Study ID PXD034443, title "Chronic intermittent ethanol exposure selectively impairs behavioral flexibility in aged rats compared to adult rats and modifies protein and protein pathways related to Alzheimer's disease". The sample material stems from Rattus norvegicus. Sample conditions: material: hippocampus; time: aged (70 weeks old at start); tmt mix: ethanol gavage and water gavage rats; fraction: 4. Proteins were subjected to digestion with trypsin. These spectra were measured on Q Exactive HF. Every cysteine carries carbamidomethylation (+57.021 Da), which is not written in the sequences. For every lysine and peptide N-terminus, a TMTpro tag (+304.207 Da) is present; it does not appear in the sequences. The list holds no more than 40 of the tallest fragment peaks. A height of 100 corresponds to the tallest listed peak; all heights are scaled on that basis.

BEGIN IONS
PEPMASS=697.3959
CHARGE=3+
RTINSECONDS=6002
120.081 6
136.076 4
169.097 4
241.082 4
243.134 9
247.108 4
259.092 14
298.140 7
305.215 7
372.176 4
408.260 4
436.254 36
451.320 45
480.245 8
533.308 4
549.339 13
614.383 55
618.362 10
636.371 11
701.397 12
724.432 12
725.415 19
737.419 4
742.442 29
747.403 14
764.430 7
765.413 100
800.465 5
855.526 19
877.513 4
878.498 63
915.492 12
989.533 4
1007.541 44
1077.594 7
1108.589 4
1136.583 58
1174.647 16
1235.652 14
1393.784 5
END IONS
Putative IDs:
1) MLSELEEVIQYK: almost certain
Theoretical neutral mass: 2089.1626 Da; Mass error: +1.6 ppm; Cleavages seen: 11 of 11; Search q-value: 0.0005; Protein match: Serine/threonine-protein kinase mTOR (Mtor, P42346); Cleavage: one end was not made by the enzyme
Fragment annotation:
imm Y 136.076
internal EE-18 241.082
internal EL 243.134
internal EE 259.092
intact tag 305.215
internal ELE 372.176
a1 408.260
b1 436.254
y1 451.320
b2 549.339
y2 614.383
b3-18 618.362
b3 636.371
y3-18 724.432
y3-17 725.415
a4 737.419
y3 742.442
b4-18 747.403
b4 765.413
y4 855.526
b5 878.498
b6-18 989.533
b6 1007.541
a7 1108.589
b7 1136.583
b8 1235.652